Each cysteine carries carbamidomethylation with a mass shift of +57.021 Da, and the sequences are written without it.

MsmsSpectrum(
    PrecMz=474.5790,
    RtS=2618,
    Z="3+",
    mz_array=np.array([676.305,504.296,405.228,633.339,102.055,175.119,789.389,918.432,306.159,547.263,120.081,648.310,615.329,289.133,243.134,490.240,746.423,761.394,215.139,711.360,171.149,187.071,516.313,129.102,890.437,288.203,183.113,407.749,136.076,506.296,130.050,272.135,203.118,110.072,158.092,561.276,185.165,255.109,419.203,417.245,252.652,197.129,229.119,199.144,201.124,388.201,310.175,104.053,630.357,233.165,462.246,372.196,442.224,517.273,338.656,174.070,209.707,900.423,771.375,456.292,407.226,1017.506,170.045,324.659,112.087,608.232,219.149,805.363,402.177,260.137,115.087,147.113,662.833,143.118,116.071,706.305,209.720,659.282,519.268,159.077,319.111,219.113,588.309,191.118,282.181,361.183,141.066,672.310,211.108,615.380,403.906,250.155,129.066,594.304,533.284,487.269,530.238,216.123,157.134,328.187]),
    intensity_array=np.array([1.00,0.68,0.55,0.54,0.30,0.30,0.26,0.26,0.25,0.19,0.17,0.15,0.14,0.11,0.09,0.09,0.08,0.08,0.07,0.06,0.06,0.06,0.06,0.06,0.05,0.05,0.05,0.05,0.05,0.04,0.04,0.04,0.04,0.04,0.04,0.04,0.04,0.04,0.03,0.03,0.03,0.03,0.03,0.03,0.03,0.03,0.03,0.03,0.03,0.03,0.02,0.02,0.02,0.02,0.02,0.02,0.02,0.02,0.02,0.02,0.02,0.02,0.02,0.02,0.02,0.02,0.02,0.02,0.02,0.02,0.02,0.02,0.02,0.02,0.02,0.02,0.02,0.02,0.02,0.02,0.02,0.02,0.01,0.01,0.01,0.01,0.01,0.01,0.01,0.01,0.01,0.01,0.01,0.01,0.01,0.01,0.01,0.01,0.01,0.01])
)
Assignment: DRFAGELEVVMR (0.99)
PTMs: none; Elemental formula: C61H100N18O19S; Monoisotopic mass: 1420.7133 Da; Precursor error: +1.3 ppm; Share of listed intensity explained: 84%; Bonds covered: 10 of 11; Order not shown by the fragments: D1-R2
Marked peaks:
imm. E: 102.055
imm. M: 104.053
imm. R-17: 112.087
imm. F: 120.081
int. AG: 129.066
y1-17: 158.092
int. GE-28: 159.077
int. VV-28: 171.149
y1: 175.119
int. GE: 187.071
int. FA-28: 191.118
int. VV: 199.144
int. EV-28: 201.124
y3^2: 203.118
int. EV-18: 211.108
int. EL-28: 215.139
int. FA: 219.113
int. EV: 229.119
int. EL: 243.134
y4^2: 252.652
b2-17: 255.109
b2: 272.135
y2-17: 289.133
y2: 306.159
int. EVV-18: 310.175
int. EVV: 328.187
b6^2: 338.656
y3-17: 388.201
b3-17: 402.177
y3: 405.228
b3: 419.203
a4: 462.246
y4-17: 487.269
b4: 490.240
y4: 504.296
a5: 519.268
b5-17: 530.238
b5: 547.263
y5-18: 615.329
y5: 633.339
a6: 648.310
b6-17: 659.282
b6: 676.305
prec^2: 711.360
y6: 746.423
a7: 761.394
b7-18: 771.375
b7: 789.389
a8: 890.437
b8-18: 900.423
b8: 918.432
b9: 1017.506

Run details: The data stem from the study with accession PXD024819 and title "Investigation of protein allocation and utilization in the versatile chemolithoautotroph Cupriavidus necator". Origin (species): Cupriavidus necator H16. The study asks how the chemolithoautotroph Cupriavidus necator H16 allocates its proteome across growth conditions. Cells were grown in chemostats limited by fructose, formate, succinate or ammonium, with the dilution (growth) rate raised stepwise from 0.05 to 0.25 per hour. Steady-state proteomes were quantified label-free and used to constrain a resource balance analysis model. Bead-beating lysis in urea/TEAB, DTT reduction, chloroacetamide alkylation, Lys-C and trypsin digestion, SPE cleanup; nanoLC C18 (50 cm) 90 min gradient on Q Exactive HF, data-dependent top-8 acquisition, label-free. Sample details: strain: H16 (DSM 428); genome: GCA_000009285.2; material: whole cells; setting: chemostat steady state; medium: minimal medium, ammonium limitation (fructose carbon source); dilution rate: 0.20 per hour. Digested with trypsin. Mass spectrometer Q Exactive HF, fragmentation HCD.